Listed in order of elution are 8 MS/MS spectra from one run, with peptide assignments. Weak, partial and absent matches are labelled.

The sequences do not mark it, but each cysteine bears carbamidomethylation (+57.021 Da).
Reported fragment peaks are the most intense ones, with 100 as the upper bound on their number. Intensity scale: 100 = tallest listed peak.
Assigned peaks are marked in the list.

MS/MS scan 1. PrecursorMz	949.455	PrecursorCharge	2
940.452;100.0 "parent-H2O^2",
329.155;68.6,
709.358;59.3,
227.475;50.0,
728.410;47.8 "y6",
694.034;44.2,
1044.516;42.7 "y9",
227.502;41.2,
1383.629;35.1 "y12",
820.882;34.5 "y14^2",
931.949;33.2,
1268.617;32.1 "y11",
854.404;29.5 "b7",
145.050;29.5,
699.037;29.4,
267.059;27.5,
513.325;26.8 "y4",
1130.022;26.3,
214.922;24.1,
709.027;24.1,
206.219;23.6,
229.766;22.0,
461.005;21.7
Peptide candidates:
* EKKEDSHSNDQSPQIR	probable, 90%

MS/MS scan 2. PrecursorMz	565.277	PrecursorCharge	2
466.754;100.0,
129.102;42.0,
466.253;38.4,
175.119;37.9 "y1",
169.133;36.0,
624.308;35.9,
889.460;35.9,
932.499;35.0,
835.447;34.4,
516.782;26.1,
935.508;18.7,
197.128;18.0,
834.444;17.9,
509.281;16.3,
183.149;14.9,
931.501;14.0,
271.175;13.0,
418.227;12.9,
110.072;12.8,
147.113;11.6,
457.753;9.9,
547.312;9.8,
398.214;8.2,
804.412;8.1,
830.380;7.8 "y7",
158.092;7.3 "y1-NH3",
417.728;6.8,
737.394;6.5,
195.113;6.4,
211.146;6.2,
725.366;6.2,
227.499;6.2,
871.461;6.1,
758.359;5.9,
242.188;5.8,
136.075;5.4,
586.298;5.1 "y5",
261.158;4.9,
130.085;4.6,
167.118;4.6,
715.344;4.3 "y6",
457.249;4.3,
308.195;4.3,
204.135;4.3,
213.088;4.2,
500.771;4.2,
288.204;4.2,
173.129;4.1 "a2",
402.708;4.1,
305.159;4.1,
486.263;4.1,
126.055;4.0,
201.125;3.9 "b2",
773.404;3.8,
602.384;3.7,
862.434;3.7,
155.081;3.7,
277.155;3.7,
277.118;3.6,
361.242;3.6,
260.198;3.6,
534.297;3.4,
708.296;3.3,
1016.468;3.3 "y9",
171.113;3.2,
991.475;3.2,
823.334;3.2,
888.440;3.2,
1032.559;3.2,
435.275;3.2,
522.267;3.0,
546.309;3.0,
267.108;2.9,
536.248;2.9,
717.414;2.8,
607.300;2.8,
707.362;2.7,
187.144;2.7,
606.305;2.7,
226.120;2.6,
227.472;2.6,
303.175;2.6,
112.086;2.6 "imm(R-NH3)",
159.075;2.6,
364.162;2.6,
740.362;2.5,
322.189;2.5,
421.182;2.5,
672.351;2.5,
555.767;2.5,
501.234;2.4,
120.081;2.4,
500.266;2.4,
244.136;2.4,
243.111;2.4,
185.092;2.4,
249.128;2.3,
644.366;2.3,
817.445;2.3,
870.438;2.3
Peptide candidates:
* LSVDEGPQER	probable, 90%

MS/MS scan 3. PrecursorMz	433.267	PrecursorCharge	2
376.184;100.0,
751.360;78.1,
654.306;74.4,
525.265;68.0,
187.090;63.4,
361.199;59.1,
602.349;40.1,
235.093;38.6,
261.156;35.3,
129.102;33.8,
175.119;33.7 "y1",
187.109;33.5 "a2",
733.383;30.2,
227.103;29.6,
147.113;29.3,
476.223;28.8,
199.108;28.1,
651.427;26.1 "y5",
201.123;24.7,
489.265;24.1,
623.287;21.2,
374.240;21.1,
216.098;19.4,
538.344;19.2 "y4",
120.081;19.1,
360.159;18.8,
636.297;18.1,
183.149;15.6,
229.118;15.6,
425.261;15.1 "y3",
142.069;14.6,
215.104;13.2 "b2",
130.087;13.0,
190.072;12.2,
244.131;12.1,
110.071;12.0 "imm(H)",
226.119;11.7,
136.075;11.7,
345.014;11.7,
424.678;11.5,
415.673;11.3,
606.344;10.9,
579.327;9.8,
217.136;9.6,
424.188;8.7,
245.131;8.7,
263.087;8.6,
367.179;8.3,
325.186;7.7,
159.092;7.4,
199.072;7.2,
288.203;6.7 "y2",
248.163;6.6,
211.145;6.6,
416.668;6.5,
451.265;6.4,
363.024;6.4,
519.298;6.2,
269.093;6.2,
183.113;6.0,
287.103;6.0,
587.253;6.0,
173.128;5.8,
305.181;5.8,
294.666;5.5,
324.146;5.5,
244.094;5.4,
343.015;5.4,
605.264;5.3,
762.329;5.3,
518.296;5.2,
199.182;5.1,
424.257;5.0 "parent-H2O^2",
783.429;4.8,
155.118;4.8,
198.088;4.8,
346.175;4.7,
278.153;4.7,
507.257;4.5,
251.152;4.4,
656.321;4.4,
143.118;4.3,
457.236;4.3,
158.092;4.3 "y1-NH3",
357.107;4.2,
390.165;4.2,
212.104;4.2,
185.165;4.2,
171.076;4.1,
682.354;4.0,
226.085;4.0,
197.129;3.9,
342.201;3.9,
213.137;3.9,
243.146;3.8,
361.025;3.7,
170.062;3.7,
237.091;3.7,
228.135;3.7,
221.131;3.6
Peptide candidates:
* DVLLHLR	probable, 90%

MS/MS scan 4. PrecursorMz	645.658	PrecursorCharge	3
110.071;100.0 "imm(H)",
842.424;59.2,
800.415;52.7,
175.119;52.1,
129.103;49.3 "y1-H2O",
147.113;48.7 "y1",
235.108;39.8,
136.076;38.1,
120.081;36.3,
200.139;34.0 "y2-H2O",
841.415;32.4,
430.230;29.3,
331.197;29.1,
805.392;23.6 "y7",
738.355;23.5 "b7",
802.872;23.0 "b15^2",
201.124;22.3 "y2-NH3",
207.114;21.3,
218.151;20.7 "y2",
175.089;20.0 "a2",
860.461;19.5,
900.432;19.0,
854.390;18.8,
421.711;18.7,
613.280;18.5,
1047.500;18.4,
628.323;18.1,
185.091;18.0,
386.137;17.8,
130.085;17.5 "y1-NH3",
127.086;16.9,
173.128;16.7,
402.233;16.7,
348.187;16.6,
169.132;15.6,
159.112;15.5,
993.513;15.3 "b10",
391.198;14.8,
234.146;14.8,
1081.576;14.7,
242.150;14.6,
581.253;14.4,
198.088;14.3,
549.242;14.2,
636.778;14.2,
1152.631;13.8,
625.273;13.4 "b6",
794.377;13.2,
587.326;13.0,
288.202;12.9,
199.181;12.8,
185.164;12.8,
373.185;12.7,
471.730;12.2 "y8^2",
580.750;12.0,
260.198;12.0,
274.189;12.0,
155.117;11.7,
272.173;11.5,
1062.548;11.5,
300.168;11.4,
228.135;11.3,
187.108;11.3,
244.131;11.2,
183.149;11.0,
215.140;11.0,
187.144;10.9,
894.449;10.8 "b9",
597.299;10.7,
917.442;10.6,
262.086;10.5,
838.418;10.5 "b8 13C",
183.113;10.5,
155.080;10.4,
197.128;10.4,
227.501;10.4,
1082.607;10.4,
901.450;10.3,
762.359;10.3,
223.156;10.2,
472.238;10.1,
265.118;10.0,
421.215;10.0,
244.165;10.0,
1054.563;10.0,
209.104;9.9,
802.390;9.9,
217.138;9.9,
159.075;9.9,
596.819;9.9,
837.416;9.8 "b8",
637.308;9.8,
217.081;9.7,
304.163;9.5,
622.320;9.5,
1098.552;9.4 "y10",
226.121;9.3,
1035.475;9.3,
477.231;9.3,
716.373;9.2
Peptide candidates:
* AMGDHLIVGVHTDEEIAK	confident, 99%

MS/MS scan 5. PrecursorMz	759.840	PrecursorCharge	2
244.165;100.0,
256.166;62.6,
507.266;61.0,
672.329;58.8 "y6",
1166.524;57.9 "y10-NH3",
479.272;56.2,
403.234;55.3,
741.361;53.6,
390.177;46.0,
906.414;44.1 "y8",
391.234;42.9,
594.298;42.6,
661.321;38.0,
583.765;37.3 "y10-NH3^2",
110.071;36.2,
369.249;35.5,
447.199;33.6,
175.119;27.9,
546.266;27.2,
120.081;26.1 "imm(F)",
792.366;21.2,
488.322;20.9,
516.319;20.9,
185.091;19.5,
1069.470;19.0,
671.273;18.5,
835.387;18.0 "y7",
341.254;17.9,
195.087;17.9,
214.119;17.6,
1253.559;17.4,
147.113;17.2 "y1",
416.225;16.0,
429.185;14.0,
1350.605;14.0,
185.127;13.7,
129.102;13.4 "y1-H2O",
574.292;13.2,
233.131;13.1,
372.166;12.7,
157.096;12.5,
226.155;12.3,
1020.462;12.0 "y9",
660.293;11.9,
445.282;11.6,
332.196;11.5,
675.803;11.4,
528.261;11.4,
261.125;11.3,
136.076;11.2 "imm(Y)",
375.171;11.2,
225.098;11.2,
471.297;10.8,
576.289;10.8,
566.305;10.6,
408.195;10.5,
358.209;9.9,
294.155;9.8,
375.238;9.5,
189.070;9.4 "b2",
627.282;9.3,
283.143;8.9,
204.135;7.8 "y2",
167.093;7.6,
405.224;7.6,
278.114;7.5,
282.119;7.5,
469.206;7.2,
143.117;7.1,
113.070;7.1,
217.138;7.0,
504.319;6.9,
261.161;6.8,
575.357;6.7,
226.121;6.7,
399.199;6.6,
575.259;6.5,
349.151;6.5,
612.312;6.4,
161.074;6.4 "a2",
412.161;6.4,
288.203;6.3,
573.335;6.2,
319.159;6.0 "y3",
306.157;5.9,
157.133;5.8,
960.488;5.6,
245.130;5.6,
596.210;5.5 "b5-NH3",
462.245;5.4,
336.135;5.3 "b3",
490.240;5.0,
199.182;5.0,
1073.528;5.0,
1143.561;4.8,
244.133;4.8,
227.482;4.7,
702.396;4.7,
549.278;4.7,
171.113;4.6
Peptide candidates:
* GMFYNAYPQQDGK	confident, 99%

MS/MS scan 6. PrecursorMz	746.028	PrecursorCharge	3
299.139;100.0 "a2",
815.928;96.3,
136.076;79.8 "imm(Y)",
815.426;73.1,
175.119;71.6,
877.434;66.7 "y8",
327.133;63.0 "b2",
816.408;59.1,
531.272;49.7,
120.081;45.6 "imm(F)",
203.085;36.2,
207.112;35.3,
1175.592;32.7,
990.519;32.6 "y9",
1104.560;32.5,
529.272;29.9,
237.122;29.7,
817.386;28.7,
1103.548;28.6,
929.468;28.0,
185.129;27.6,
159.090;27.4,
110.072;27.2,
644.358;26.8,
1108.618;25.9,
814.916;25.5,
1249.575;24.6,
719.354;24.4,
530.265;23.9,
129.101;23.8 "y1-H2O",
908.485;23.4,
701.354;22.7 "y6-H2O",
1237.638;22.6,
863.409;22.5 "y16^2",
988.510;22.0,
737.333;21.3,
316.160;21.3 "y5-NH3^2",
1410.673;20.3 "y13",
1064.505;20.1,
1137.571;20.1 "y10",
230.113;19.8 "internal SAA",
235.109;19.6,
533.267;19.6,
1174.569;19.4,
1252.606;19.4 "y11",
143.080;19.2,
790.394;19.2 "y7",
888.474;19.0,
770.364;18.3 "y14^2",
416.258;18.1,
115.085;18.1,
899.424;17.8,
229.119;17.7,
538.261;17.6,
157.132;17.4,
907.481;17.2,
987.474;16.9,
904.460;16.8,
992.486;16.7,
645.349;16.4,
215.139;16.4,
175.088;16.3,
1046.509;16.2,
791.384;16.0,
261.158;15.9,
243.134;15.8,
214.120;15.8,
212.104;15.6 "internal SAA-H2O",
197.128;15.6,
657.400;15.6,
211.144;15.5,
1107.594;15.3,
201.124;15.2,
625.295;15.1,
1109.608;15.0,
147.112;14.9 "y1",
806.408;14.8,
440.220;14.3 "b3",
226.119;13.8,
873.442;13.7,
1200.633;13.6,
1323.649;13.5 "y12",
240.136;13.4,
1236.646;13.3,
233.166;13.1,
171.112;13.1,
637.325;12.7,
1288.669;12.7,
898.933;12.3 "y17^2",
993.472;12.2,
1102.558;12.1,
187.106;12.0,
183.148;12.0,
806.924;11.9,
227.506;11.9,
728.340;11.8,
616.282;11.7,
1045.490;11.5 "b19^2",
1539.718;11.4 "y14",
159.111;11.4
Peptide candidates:
* YYLASVESADFISAAEESRK	confident, 99%

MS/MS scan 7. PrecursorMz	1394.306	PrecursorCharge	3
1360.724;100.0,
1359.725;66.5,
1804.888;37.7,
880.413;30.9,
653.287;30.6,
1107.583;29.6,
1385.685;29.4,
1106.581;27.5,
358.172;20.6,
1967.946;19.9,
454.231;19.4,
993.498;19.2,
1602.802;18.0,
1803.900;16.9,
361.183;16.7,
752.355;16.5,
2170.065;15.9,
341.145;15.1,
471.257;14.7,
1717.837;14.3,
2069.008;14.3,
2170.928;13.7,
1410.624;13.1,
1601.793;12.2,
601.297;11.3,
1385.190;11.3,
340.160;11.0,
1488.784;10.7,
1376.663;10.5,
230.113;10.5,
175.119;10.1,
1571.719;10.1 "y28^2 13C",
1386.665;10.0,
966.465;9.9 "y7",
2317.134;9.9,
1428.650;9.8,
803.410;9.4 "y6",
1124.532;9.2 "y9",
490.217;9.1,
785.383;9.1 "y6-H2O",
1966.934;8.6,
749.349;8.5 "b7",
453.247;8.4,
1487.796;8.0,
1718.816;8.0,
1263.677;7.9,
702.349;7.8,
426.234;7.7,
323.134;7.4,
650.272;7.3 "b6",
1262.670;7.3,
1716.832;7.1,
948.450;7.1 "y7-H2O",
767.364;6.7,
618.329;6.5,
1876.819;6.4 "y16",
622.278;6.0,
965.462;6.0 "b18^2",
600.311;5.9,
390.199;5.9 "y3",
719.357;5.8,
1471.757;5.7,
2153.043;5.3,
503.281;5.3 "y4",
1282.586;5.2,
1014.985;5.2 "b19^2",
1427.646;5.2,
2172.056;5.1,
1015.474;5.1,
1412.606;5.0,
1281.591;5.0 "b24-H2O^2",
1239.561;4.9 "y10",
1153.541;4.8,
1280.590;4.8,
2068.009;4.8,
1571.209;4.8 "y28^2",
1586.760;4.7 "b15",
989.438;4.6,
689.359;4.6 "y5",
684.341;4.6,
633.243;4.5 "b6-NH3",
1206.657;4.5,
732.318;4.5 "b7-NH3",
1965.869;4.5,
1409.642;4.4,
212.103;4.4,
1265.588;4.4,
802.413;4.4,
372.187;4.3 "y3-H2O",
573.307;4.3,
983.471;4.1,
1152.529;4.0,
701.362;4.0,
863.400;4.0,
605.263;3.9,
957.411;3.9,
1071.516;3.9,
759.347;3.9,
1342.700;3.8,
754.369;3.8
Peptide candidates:
* YSGDNIVYKPPGHSAPDMVYLGSMTNFDGTYNWIQDK	probable, 90%

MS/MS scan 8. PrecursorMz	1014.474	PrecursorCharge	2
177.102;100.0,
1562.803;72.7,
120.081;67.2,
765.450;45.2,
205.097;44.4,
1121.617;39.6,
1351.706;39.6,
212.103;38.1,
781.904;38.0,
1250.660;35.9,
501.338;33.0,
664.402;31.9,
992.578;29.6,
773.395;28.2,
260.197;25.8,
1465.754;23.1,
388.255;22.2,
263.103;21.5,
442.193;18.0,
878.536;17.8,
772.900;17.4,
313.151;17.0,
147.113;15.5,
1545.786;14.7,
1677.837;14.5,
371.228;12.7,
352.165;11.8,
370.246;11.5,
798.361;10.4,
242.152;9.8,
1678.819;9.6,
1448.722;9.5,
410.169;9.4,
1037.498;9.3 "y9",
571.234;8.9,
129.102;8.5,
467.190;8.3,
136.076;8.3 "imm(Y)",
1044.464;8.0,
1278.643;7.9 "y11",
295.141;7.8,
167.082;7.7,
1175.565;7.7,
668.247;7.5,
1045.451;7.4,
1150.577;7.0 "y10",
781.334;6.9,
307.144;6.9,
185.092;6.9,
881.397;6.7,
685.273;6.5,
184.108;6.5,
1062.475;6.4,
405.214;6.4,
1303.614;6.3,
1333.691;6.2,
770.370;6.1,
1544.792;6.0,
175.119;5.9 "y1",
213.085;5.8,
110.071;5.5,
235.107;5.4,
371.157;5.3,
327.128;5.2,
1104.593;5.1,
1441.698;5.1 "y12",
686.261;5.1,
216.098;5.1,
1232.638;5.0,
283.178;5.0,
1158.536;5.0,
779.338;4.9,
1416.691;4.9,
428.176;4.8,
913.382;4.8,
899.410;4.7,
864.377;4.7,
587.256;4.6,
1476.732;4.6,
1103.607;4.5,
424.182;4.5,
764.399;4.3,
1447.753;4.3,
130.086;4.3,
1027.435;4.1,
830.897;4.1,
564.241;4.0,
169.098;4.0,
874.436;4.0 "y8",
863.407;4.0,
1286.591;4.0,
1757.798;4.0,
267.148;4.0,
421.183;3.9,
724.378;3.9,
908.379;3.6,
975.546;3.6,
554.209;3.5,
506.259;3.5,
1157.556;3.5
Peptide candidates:
* SESDPAYQLYQDAANSLR	likely, 70%

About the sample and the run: The sample was taken from Bos taurus. The study follows how the rumen epithelium of dairy calves changes in protein make-up from birth to after weaning. Male Holstein calves were sampled at day 0, 30, 60 and 90 of age, five per age. Their rumen epithelium was profiled by label-free shotgun proteomics. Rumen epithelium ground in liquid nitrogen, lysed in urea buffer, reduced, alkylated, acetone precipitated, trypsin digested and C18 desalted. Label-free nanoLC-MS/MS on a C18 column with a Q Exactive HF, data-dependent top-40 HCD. Sample details: strain: Holstein; material: rumen epithelium. The peptides result from digestion with trypsin. Fragmentation was carried out by HCD, with Q Exactive HF as the instrument.